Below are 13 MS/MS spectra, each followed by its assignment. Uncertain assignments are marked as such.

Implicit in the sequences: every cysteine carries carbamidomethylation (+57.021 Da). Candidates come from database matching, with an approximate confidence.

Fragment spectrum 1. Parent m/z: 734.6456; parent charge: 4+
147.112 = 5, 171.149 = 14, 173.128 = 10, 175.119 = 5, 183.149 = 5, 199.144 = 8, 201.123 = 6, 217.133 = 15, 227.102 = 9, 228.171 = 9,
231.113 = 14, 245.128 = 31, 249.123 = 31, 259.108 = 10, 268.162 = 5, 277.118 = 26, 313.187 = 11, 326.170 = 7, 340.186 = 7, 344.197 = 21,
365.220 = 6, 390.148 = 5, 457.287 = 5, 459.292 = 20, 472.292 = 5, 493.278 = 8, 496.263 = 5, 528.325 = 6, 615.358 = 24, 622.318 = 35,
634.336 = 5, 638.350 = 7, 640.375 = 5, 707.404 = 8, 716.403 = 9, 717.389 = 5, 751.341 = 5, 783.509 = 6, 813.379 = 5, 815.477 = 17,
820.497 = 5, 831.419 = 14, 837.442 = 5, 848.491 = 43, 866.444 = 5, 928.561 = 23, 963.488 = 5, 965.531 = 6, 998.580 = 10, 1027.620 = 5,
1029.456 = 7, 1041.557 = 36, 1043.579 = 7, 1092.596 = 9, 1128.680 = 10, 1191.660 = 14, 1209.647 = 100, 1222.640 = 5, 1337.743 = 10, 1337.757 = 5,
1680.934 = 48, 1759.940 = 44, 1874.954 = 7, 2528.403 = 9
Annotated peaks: y1 147.112; y4 459.292; y7 831.419; y9 1041.557; y11 1209.647; y12 1337.743; y15 1680.934; y23 2528.403; b2 277.118; b2-H2O 259.108; b3-H2O 390.148; a2 249.123; internal PSK 313.187; internal PID 326.170; internal PFV 344.197; internal PPGL 365.220; internal PFVK 472.292; internal PPGLQ 493.278; internal PPGLQE 622.318; internal PGLQEL 638.350
First choice: EFMPPGLQELIPFVKPAPIDQEPSKK [probable]
Molecular formula: C137H215N31O38S
Calculated mass: 2934.5565 Da
Source protein: Serine--tRNA ligase, cytoplasmic (SARS1, P26636)
Location: 458-483

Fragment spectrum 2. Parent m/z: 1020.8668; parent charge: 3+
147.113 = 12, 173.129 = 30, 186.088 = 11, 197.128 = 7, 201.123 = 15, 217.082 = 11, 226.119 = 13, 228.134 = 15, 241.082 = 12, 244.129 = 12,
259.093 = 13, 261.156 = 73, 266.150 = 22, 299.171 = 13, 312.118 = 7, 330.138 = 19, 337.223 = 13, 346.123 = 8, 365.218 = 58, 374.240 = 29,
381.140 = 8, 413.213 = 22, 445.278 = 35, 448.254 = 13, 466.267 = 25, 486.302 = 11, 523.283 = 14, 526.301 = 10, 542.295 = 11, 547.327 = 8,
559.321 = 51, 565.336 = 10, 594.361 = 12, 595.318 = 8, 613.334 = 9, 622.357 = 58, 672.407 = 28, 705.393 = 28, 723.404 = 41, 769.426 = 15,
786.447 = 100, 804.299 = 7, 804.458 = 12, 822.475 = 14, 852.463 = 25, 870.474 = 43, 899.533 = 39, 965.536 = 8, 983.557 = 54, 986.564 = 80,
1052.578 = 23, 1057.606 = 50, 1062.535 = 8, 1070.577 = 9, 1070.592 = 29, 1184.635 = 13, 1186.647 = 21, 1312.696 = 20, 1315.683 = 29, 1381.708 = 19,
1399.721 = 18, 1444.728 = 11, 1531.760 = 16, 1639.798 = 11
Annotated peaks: y23^2 1381.708; b2 228.134; b3 299.171; b4 413.213; b5 526.301; y22-H2O^2 1315.683; b6-NH3 622.357
First choice: LNANILYLCSSQHVNLDQLQPLHTLR [uncertain]

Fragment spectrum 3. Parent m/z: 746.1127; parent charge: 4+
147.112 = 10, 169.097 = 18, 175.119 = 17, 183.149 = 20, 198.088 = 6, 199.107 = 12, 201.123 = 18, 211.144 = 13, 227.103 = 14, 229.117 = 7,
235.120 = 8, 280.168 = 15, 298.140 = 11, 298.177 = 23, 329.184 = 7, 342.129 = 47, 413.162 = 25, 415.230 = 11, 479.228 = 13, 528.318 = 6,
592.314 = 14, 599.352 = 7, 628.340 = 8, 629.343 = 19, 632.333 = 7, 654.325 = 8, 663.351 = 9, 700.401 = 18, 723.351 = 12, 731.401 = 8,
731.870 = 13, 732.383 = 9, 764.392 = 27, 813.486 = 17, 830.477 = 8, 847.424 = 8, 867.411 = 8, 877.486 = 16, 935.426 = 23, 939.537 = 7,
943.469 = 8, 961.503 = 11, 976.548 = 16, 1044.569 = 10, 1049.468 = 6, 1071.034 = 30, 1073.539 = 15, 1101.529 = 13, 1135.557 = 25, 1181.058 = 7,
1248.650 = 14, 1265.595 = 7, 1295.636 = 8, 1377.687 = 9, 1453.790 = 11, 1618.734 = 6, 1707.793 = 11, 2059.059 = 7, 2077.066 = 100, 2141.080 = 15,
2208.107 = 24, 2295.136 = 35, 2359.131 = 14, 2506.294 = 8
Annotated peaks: y1 147.112; y5 479.228; y6 592.314; y7 663.351; y8 764.392; y9 877.486; y20 2141.080; y20^2 1071.034; y22 2359.131; b2 169.097; b3 298.140; b4 413.162; b16 1707.793; y2-NH3 201.123; y5-CH4SO 415.230; y7-CH4SO 599.352; y8-CH4SO 700.401; y9-CH4SO 813.486; y10-CH4SO 976.548; y20-CH4SO 2077.066; y21-CH4SO 2208.107; y22-CH4SO 2295.136; b15-H2O 1618.734; internal PLS-H2O 280.168; internal PLS 298.177; internal PED 342.129
First choice: APEDPLSMPCTRPPSAPHYLTAIGM[Oxidation]GAK [probable]
Molecular formula: C129H205N35O40S3
Calculated mass: 2980.4245 Da

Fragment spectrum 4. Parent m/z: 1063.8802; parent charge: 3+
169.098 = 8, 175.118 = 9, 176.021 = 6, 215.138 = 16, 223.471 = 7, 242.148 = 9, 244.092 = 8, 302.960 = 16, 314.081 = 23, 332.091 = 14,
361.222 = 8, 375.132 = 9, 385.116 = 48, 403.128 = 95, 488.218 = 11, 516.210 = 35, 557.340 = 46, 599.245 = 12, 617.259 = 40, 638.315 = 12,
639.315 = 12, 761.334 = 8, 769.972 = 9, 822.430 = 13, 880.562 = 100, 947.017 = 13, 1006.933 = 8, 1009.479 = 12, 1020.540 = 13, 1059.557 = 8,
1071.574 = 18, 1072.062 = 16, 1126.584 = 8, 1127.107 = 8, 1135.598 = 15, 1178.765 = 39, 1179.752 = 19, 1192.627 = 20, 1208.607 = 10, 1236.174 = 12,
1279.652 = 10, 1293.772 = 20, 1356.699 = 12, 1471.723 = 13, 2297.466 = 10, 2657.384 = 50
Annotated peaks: y1 175.118; y3 361.222; y5 557.340; y8 880.562; y11 1178.765; y12 1293.772; y18^2 1020.540; y24 2657.384; y20-NH3^2 1126.584; b25-H2O^2 1356.699; internal QDM 375.132; internal QDMI 488.218
First choice: CSTAITSSLQTMQQDMIDGLKPLLPVSVR [probable]
Molecular formula: C135H233N37O45S3
Calculated mass: 3188.6243 Da

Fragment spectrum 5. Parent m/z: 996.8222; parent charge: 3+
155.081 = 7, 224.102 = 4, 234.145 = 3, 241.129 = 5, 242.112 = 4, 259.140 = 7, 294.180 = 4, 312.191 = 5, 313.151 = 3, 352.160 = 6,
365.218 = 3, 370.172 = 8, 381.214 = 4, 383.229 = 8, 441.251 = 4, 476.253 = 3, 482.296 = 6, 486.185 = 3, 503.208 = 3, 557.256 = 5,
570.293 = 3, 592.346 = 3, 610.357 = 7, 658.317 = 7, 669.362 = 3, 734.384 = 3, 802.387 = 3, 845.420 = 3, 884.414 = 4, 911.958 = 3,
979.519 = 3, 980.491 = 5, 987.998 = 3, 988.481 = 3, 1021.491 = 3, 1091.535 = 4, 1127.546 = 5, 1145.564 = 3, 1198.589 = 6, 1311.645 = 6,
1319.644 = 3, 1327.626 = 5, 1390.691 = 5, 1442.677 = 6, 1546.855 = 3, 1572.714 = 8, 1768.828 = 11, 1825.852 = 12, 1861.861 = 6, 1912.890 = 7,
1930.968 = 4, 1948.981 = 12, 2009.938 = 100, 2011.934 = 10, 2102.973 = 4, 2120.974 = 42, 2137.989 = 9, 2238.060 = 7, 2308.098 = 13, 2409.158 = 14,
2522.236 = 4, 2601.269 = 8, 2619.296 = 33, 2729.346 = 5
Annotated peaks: y2 234.145; y3 381.214; y6 658.317; y8 884.414; y10 1127.546; y11 1198.589; y12 1327.626; y14 1572.714; y16 1768.828; y17 1825.852; y18 1912.890; y19 2009.938; y20 2137.989; y22 2308.098; y23 2409.158; y24 2522.236; y25 2619.296; b2 155.081; b3 242.112; b4 370.172; b10 979.519; y20-NH3 2120.974; y25-H2O 2601.269; y26-H2O 2729.346; b3-H2O 224.102; b4-H2O 352.160; b8-H2O 734.384; internal PLT-H2O 294.180; internal PLT 312.191; internal PSQ 313.151; internal PLTA 383.229; internal PLTAV 482.296; internal PLTAVQ 610.357
First choice: GPSQPLTAVQPSGPVNMEASRPEGGYFSK [secure]
Molecular formula: C130H202N36O43S
Calculated mass: 2987.4447 Da

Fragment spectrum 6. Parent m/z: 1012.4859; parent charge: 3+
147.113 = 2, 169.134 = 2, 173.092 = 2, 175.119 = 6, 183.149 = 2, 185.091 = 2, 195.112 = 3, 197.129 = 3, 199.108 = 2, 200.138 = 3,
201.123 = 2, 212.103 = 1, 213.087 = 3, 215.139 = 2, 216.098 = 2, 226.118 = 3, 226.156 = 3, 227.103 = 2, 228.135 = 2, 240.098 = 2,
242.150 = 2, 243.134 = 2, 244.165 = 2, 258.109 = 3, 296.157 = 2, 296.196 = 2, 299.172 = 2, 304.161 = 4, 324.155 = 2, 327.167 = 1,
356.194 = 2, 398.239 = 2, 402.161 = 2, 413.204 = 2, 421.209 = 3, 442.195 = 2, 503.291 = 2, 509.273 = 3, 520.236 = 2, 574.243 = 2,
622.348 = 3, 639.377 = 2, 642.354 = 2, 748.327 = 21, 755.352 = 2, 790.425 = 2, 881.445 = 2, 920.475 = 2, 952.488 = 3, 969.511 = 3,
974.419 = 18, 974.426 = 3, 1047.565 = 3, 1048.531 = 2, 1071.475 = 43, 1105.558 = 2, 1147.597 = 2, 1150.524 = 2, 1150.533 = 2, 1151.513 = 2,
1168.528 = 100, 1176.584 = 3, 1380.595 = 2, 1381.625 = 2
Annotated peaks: y1 175.119; y2 304.161; y4 520.236; y6 748.327; y8 974.426; y9 1071.475; y10 1168.528; y12 1380.595; b2 228.135; b3 356.194; b6 639.377; b9 969.511; y10-H2O 1150.524; y10-NH3 1151.513; b5-NH3 509.273; b6-NH3 622.348; b8-NH3 881.445; b9-NH3 952.488; a2 200.138; internal TA 173.092; internal PD-CO 185.091; internal PP 195.112; internal IT-H2O 197.129; internal EP-CO 199.108; internal PD 213.087; internal IT 215.139; internal SQ 216.098; internal EP 227.103; internal QE-H2O 240.098; internal LQ 242.150; internal QE 258.109; internal LQG 299.172; internal PPE 324.155; internal GSQE 402.161; internal PPPE 421.209; internal SQEP 442.195
First choice: NLQGLLQMAITAGSQEPDPPPEPMSEER [probable]
Molecular formula: C128H207N35O46S2
Calculated mass: 3034.4376 Da
Source protein: Hsp70-binding protein 1 (LOC113837251, A0A3L7H5B7)
Location: 42-69

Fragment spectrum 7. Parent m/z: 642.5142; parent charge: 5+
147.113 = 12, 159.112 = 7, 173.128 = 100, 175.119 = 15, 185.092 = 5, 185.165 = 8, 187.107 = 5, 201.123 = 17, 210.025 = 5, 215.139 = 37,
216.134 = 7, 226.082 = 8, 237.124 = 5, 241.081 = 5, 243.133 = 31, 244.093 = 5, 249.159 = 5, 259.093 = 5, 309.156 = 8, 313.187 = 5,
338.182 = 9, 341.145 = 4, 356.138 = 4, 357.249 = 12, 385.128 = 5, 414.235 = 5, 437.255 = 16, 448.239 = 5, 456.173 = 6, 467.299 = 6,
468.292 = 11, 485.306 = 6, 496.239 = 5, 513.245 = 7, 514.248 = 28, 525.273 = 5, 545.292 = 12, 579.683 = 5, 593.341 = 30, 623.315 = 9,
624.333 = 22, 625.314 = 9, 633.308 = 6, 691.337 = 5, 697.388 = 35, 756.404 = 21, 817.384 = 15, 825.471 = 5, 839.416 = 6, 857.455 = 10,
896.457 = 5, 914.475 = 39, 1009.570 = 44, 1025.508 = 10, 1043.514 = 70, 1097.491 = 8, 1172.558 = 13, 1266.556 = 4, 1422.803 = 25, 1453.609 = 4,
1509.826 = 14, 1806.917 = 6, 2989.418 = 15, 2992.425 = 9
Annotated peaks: y1 147.113; y3 357.249; y4 485.306; y6 697.388; y9 1009.570; y13 1422.803; y14 1509.826; y16 1806.917; b2 201.123; y4-H2O 467.299; a2 173.128; internal SKP 313.187; internal PDQ 341.145; internal CHS 385.128; internal PTSK 414.235
First choice: SLENETLNKEEDCHSPTSKPSKPDQPLK [probable]
Molecular formula: C134H218N38O51S
Calculated mass: 3207.5354 Da
Source protein: Eukaryotic translation initiation factor 4B (Eif4b, G3IH96)
Location: 450-477

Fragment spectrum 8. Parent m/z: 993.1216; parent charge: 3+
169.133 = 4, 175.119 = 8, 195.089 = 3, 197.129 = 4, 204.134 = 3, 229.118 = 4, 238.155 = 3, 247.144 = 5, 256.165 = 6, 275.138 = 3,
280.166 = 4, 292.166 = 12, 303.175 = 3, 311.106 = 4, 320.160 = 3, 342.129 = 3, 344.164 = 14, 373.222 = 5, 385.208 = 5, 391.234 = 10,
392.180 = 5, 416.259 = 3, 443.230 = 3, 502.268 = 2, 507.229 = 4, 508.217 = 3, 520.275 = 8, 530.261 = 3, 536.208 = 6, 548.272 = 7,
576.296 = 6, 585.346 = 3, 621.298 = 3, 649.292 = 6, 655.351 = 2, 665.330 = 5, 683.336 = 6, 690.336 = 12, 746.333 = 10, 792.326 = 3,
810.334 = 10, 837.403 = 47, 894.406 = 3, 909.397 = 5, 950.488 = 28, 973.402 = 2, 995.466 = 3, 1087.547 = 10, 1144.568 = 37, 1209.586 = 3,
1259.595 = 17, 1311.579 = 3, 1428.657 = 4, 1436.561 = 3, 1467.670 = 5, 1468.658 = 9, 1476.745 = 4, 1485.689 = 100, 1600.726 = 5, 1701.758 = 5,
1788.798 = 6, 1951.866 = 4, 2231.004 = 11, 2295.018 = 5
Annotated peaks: y1 175.119; y2 303.175; y3 416.259; y4 576.296; y5 690.336; y6 837.403; y7 950.488; y8 1087.547; y9 1144.568; y15^2 894.406; b2 292.166; b3 391.234; b4 520.275; b5 683.336; y10-NH3^2 621.298; y12-NH3 1467.670; b2-NH3 275.138; b3-H2O 373.222; b4-H2O 502.268; b5-H2O 665.330; internal PV-CO 169.133; internal GH 195.089; internal PV 197.129; internal VE 229.118; internal M[Oxidation]Y 311.106; internal DPE 342.129; internal PVM[Oxidation] 344.164; internal VEY 392.180; internal YPVM[Oxidation] 507.229
First choice: YKVEYPVM[Oxidation]YSTDPENGHIFNCIQR via the M+1 peak [probable]
Molecular formula: C132H194N34O41S2
Calculated mass: 2975.3582 Da

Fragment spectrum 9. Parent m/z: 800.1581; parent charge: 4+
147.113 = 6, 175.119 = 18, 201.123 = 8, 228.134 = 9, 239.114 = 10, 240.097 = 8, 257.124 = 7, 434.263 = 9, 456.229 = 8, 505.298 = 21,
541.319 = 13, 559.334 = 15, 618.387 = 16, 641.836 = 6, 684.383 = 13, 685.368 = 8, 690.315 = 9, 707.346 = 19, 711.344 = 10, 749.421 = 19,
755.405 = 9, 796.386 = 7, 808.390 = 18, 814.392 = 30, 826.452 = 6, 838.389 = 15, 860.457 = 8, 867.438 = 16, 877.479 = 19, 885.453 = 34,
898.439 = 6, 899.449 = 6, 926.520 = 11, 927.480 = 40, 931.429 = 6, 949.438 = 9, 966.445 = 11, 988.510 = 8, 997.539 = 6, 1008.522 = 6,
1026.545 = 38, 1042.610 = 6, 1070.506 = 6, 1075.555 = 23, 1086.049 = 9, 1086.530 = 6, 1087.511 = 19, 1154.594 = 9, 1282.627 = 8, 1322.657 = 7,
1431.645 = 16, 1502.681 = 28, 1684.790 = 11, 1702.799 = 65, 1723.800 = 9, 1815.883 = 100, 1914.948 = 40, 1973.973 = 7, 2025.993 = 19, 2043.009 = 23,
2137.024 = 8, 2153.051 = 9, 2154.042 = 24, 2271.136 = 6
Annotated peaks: y1 147.113; y4 434.263; y5 505.298; y6 618.387; y7 749.421; y8 877.479; y12 1322.657; b6 707.346; b7 838.389; b8 966.445; b23^3 898.439; y8-NH3 860.457; y9-NH3 988.510; y16-NH3^2 885.453; b6-NH3 690.315; b17-NH3 1973.973
First choice: QLHEQAMQFGQLLTHLDTTQQMIASSLK [probable]
Molecular formula: C138H225N39O44S2
Calculated mass: 3196.6009 Da
Source protein: Dynactin subunit 2 (Dctn2, A0A9J7F1K3)
Location: 341-368

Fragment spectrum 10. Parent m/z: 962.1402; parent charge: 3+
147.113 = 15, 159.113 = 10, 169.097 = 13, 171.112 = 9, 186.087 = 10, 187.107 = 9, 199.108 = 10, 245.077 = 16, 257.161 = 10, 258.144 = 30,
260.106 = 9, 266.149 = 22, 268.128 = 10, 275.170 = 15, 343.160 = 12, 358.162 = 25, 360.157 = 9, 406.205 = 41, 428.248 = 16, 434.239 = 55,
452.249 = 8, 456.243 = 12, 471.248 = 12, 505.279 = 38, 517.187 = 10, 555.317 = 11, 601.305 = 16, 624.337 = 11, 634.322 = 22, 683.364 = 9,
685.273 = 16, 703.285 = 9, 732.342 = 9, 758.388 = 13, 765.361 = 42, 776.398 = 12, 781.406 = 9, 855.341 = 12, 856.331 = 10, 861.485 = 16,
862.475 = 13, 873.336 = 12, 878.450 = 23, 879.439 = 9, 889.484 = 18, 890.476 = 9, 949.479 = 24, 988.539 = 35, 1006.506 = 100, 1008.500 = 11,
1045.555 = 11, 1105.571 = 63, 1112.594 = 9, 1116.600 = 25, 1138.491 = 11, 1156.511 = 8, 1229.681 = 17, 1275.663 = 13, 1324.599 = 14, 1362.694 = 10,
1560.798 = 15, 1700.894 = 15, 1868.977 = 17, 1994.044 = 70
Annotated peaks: y1 147.113; y2 275.170; y3 406.205; y4 505.279; y5 634.322; y6 765.361; y7 878.450; y8 949.479; y9 1006.506; y10 1105.571; y12 1275.663; y13 1362.694; y15 1560.798; y20 1994.044; b2 187.107; b7 703.285; b12 1156.511; b14 1324.599; y2-H2O 257.161; y2-NH3 258.144; b2-H2O 169.097; b7-H2O 685.273; b12-H2O 1138.491; a2 159.113; internal GI 171.112; internal GQ 186.087; internal TP 199.108; internal MQ 260.106; internal PPA 266.149; internal PTSG 343.160; internal MEV 360.157; internal PPAPA 434.239; internal PTSGI 456.243
First choice: SVSDGQESTPPAPAPTSGIVGALMEVMQK [secure]
Molecular formula: C122H202N32O44S2
Calculated mass: 2883.3994 Da

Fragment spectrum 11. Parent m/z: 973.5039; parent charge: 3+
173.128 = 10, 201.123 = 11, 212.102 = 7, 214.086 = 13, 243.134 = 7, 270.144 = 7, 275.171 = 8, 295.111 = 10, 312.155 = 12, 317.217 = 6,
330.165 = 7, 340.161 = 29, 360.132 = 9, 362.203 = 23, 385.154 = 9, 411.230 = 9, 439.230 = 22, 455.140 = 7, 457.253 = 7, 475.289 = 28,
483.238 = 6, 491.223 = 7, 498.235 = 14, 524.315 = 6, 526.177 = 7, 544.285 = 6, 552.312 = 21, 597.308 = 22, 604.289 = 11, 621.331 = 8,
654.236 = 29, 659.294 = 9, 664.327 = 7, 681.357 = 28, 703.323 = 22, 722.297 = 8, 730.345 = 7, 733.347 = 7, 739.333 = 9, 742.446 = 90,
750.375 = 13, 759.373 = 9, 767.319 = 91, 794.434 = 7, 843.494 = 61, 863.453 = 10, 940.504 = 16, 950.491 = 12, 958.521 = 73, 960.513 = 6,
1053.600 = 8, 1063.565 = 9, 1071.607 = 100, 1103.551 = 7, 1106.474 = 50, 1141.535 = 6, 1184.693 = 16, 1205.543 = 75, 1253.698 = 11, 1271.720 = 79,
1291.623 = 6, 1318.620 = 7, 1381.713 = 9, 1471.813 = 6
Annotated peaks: y3 275.171; y4 362.203; y5 475.289; y8 742.446; y9 843.494; y10 958.521; y11 1071.607; y12 1184.693; y13 1271.720; b2 295.111; b3 455.140; b4 526.177; b5 654.236; b6 767.319; b9 1106.474; b10 1205.543; b11 1318.620; y2-NH3 201.123; y10-H2O 940.504; y11-H2O 1053.600; y13-H2O 1253.698; b6-CH4SO 703.323; internal PN 212.102; internal LE 243.134; internal LES-H2O 312.155; internal LES 330.165; internal PNQ 340.161; internal CAQ 360.132; internal PNQV 439.230; internal PNQVL 552.312; internal PNQVLE 681.357
First choice: FM[Oxidation]CAQLPNQVLESISIIDTPGILSGAK [secure]
Molecular formula: C128H212N32O41S2
Calculated mass: 2917.4929 Da

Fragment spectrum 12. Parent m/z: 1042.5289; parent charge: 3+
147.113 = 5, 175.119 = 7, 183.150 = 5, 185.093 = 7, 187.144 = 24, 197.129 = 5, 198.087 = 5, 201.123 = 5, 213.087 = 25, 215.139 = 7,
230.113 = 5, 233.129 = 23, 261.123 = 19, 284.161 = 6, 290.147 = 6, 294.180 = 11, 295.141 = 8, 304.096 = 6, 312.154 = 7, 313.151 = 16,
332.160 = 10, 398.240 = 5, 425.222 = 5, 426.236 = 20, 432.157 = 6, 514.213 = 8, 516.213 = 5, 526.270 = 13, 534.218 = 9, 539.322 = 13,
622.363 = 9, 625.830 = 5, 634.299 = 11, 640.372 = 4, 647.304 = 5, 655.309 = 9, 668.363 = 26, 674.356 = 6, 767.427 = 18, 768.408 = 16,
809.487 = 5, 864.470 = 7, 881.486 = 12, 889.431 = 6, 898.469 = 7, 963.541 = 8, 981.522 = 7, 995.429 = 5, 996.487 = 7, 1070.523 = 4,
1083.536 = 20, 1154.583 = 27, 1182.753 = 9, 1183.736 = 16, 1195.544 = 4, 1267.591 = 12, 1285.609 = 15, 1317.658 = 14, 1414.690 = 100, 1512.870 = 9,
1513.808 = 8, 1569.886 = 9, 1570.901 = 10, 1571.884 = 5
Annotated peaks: y1 147.113; y2 294.180; y3 425.222; y4 526.270; y5 655.309; y6 768.408; y7 881.486; y8 996.487; y9 1083.536; y10 1154.583; y11 1317.658; y12 1414.690; b2 215.139; b6 640.372; b2-H2O 197.129; b6-H2O 622.363; b8-H2O 864.470; b9-H2O 963.541; a2 187.144; internal PS 185.093; internal SL 201.123; internal PY-CO 233.129; internal PY 261.123; internal PSQ-H2O 295.141; internal MGD 304.096; internal PSQ 313.151; internal PYA 332.160; internal IPSQ 426.236; internal MGDQ 432.157; internal PYASD 534.218; internal PSQIL 539.322; internal PYASDL 647.304; internal PSQILE 668.363
First choice: TIPSQILEVMGDQSLVPYASDLLETMFK [secure]
Molecular formula: C140H225N31O45S2
Calculated mass: 3124.5712 Da
Source protein: tRNA (32-2'-O)-methyltransferase regulator THADA (Thada, A0A9J7G4P3)
Location: 507-534

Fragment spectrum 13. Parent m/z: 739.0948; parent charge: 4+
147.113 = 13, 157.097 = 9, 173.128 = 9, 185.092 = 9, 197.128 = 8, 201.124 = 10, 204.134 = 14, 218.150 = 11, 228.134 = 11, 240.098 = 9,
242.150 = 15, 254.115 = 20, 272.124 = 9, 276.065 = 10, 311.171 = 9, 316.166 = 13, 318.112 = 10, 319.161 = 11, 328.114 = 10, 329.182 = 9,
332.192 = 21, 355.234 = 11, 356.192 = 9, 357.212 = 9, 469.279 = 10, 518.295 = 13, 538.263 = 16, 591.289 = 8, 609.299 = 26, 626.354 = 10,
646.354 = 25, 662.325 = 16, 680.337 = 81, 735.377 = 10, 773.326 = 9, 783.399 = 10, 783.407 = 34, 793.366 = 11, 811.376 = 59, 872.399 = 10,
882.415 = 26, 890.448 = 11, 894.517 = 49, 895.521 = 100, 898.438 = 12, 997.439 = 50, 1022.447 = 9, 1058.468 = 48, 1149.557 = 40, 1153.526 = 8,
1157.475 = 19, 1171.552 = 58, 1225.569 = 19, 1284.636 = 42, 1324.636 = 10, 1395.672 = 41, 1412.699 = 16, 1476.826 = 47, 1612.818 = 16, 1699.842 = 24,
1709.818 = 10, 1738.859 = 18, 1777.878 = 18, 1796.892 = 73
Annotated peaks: y1 147.113; y2 218.150; y3 332.192; y5 518.295; y7 646.354; y8 783.407; y9 898.438; y10 1058.468; y11 1171.552; y12 1284.636; y13 1412.699; y15 1612.818; y16 1699.842; y17 1796.892; b5 538.263; b6 609.299; b7 680.337; b8 811.376; b9 882.415; b10 997.439; b11 1157.475; y2-NH3 201.124; y13-NH3 1395.672; b6-H2O 591.289; b7-H2O 662.325; b8-H2O 793.366; internal PS-CO 157.097; internal PS 185.092; internal IQ 242.150; internal PSS-H2O 254.115; internal PSS 272.124; internal DC 276.065; internal SIQ-H2O 311.171; internal MAD 318.112; internal SIQ 329.182; internal IQL 355.234; internal PSSIQL 626.354
First choice: TALHDAAMADCPSSIQLLCDHGASVNAK [secure]
Molecular formula: C121H197N37O43S3
Calculated mass: 2952.3528 Da
Source protein: Uveal autoantigen with coiled-coil domains and ankyrin repeats (Uaca, A0A8C2L8F7)
Location: 138-165

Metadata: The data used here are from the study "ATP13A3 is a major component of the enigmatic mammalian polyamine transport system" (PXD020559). The sample comes from Cricetulus griseus. The study asks why mutant Chinese hamster ovary cells (CHO-MG) take up less polyamine and resist the polyamine synthesis inhibitor MGBG. Label-free membrane proteomics compared four biological replicates each of wild-type CHO and CHO-MG cells, alongside genome sequencing and knockdown or complementation of ATP13A3. Membrane fractions solubilised with amphipol A8-35, reduced with DTT, alkylated with iodoacetamide, trypsin digested; label-free nano LC-MS/MS (uPAC column, Ultimate 3000) on a Q Exactive HF, HCD fragmentation, processed with MaxQuant. The protease used was trypsin. Mass spectrometer: Q Exactive HF. Note that fragments of known charge are reported as if singly charged.